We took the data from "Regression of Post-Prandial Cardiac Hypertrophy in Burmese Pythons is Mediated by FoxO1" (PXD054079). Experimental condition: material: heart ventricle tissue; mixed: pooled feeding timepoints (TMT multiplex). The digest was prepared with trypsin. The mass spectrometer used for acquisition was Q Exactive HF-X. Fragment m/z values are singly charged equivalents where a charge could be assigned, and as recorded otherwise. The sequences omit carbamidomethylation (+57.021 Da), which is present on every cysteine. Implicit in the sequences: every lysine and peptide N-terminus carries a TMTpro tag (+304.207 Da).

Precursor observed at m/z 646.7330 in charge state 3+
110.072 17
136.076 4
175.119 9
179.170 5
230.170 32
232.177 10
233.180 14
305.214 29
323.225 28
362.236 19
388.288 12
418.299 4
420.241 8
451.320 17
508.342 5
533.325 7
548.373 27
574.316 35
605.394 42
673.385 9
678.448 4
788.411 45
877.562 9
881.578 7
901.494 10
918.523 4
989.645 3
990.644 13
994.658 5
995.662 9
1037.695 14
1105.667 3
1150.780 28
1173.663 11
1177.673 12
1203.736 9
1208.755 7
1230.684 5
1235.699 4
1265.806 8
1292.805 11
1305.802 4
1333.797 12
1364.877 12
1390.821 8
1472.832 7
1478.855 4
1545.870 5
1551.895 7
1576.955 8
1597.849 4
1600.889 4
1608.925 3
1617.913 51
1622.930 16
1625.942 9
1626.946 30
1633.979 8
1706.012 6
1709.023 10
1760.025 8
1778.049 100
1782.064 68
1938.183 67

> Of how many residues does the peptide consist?
Residues: 10.

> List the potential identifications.
GPDVDIKGPK (prob. 0.99)

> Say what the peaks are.
| m/z | ion |
|---|---|
| 1938.183 | p |
| 788.411 | b5 |
| 605.394 | y3 |
| 574.316 | b3 |
| 305.214 | intact tag |
| 1150.780 | y5 |
| 548.373 | y2 |
| 362.236 | b1 |
| 451.320 | y1 |
| 1037.695 | y4 |
| 1333.797 | b7 |
| 1364.877 | y7 |
| 901.494 | b6 |
| 673.385 | b4 |
| 1576.955 | y9 |
| 1265.806 | y6 |
| 1390.821 | b8 |
| 1305.802 | a7 |

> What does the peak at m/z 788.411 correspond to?
The ion b5 gives the peak at m/z 788.411; it corresponds to the first 5 residues (GPDVD), charge 1+.

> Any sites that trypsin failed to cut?
1 altogether: after K7.